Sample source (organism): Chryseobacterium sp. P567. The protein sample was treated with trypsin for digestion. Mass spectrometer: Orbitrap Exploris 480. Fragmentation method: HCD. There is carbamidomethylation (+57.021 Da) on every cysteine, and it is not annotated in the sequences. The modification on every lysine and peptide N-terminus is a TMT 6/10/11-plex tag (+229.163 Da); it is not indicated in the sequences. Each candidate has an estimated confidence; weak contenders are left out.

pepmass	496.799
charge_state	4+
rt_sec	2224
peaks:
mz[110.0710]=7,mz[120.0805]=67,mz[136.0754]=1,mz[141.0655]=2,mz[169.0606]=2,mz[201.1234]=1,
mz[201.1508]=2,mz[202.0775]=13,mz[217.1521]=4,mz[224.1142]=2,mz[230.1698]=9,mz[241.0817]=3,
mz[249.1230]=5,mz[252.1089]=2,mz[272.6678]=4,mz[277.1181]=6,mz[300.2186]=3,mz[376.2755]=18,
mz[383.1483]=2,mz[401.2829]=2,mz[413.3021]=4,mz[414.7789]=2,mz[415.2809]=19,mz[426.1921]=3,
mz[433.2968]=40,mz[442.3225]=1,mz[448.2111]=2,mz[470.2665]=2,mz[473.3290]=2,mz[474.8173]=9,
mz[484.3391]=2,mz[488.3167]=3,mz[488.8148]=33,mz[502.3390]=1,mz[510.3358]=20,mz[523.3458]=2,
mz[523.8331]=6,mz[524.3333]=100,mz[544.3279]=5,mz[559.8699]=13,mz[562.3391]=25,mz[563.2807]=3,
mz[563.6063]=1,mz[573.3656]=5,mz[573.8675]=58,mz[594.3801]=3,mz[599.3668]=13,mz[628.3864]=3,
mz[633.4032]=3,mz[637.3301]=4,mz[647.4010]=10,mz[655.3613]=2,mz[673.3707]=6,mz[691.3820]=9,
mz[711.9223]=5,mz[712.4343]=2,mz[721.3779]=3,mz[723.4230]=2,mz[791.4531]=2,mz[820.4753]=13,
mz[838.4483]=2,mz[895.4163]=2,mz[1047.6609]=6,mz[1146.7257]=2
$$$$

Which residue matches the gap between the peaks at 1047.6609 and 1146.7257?
Peak-to-peak difference 99.0648; matches valine (V), residue mass 99.0684.

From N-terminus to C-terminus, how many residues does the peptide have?
Its length is 11 residues.

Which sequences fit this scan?
- KIEFAVFEEGK (almost certain)

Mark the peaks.
120.08 Imm-F; 217.15 y2++; 230.17 tag ion; 249.12 int EF-CO; 272.67 y3-H2O++; 277.12 int EF; 376.28 y1; 415.28 b3++; 433.30 y2; 488.81 b4++; 524.33 b5++; 544.33 y3-H2O; 562.34 y3; 573.87 b6++; 647.40 b7++; 673.37 y4-H2O; 691.38 y4; 711.92 b8++; 838.45 y5; 1047.66 b5; 1146.73 b6

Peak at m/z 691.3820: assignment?
The ion y4 gives the peak at m/z 691.3820; it corresponds to the last 4 residues (EEGK), charge 1+.

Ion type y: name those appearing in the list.
y1, y2, y3, y4 and y5.

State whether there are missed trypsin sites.
The number of missed sites is 1: after K1.

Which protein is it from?
Protein BatD (EG352_09250, A0AAD1DX40, Chryseobacterium indologenes), residues 80 to 90; number of other genes with the same peptide: 1.